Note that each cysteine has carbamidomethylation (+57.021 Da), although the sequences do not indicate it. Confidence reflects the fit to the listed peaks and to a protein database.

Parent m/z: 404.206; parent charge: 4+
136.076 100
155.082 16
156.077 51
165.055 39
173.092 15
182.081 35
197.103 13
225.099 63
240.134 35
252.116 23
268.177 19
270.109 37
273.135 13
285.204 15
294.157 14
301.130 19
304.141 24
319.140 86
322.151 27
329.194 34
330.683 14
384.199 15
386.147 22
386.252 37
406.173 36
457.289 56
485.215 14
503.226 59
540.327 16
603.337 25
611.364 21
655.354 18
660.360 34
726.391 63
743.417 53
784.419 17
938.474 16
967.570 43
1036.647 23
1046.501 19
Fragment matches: 182.081 is y1, 319.140 is y2, 406.173 is y3, 503.226 is y4, 252.116 is y4 2+, 173.092 is b2, 329.194 is b3, 457.289 is b4, 611.364 is b6, 726.391 is b7, 301.130 is y2-H2O, 485.215 is y4-H2O, 155.082 is b2-H2O, 197.103 is SH-CO internal, 225.099 is SH internal, 270.109 is PGD internal, 285.204 is RK internal, 304.141 is PSH-H2O internal, 322.151 is PSH internal, 386.252 is TRK internal, 136.076 is Imm-Y
Leading candidate: ATRKPGDQEKPSHY (99%)
PTMs: none
Calculated monoisotopic mass: 1612.7958 Da
Matched intensity: 62%
Bond coverage: 9 of 13
Taxon: Caenorhabditis elegans
Neutral mass: 1612.795 Da
Order not shown by the fragments: A1-T2, P5-G6, Q8-K10

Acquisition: Taxonomy: Caenorhabditis elegans. Sample conditions: strain: syp-4::ha(ie29); gfp::cosa-1(meIs8); genotype: HA-tagged SYP-4, GFP-tagged COSA-1; material: meiotic nuclei from germline; time: young adult (48 hours after L1); medium: peptone-enriched nematode growth medium with E. coli OP50; treatment: bait: anti-HA antibody (SYP-4::HA); extract: anti-HA immunoprecipitation, in-gel digestion. Digestion enzyme: chymotrypsin.